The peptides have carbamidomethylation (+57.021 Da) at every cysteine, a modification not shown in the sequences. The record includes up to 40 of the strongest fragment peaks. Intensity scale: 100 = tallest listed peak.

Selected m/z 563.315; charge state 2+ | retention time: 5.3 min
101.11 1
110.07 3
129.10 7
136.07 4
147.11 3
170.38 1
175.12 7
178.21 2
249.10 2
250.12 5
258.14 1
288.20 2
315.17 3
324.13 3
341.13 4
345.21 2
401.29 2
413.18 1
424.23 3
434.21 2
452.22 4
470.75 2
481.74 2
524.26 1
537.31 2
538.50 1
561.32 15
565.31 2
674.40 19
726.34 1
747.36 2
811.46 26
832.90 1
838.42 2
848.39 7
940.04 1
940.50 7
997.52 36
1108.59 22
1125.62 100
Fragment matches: 175.12 -> y_1 | 288.20 -> y_2 | 401.29 -> y_3 | 561.32 -> y_4 | 674.40 -> y_5 | 811.46 -> y_6 | 940.50 -> y_7 | 470.75 -> y_7++ | 997.52 -> y_8 | 315.17 -> b_3 | 452.22 -> b_4 | 565.31 -> b_5 | 838.42 -> b_7 | 434.21 -> b_4-H2O | 101.11 -> a_1 | 424.23 -> a_4 | 1125.62 -> p | 324.13 -> int GEH | 524.26 -> int HICL | 110.07 -> immonium H
Interpretation: KGEHICLIR
Estimated confidence: high, 99%
Lower-ranked matches: -
Formula: C48H84N16O13S
Calculated monoisotopic mass: 1124.6124 Da
Matched intensity: 77%
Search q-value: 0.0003
Precursor neutral mass: 1124.615 Da
Order taken from the database: none

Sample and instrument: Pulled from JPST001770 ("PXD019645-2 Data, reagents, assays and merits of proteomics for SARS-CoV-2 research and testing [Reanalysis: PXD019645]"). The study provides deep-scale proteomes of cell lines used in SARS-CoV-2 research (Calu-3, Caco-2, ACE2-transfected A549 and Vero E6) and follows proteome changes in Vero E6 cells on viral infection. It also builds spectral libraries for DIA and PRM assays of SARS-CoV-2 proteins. Digest: trypsin. MS/MS acquired on Orbitrap Fusion Lumos.